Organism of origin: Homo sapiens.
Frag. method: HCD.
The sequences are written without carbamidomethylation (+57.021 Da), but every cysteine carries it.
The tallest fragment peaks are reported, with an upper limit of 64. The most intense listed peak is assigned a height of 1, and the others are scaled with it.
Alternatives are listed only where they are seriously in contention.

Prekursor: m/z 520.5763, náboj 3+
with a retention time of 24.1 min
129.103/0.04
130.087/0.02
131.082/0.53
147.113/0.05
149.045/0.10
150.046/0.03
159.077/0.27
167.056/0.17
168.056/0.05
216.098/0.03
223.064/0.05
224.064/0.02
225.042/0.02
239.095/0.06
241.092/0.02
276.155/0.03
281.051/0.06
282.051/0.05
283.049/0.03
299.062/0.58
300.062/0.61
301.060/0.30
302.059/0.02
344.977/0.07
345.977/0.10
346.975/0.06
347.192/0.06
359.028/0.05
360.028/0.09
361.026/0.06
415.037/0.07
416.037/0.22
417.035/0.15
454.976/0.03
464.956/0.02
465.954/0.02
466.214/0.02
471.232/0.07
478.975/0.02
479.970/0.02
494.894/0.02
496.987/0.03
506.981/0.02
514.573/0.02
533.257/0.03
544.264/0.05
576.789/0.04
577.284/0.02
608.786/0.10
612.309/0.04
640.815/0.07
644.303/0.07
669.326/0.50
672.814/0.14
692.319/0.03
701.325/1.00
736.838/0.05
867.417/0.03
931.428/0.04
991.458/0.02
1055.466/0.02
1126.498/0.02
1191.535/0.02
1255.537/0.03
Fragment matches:
147.113 y1
276.155 y2
347.192 y3
533.257 y5
931.428 y9
466.214 y9^2+
544.264 y10^2+
608.786 y11^2+
644.303 y12^2+
672.814 y13^2+
701.325 y14^2+
736.838 y15^2+
159.077 b2
216.098 b3
129.103 y1-H2O
130.087 y1-NH3
867.417 y9-CH4SO
576.789 y11-CH4SO^2+
612.309 y12-CH4SO^2+
640.815 y13-CH4SO^2+
669.326 y14-CH4SO^2+
692.319 y14-H2O^2+
131.082 a2
514.573 precursor-H2O^3+
Possible peptides: {"SAGGAERPGPM[Oxidation]GEAEK": "near certain"}
Molecular formula: C62H102N20O25S
Monoisotopic mass: 1558.7046 Da
Mass error: +1.6 ppm
Bond coverage: 11 of 15
Neutral mass: 1558.707 Da
Residues the ladder does not order: P8-M11, G12-E13